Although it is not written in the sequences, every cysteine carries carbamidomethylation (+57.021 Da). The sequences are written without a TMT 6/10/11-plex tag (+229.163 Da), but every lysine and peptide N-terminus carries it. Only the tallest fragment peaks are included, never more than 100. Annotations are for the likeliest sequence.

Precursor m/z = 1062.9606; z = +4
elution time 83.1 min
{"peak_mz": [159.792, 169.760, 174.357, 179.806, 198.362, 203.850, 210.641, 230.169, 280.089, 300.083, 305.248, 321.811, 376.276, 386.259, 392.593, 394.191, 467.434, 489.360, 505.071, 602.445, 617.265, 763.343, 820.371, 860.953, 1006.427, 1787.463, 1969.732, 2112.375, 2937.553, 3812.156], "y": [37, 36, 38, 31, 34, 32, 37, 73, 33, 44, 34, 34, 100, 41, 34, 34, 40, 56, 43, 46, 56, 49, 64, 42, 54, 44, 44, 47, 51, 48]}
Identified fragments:
- y1+ +K, 376.276
- y2+ +I, 489.360
- y3+ +L, 602.445
- b5+, 763.343
- b6+ +G, 820.371
- b8+ +AD, 1006.427
- intact tag, 230.169
Sequences that fit:
1. MESEGGADDS(ph)AEEGDLLDDDDNEDRGDDQLELIK 0.60

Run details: The sample analysed here came from Homo sapiens. Sample details: material: biliary tract cancer cells; strain: KKU-100; time: 30 min; extract: Fe(III)-IMAC phosphopeptide enrichment. Enzyme used for proteolysis: trypsin. The instrument was Q Exactive.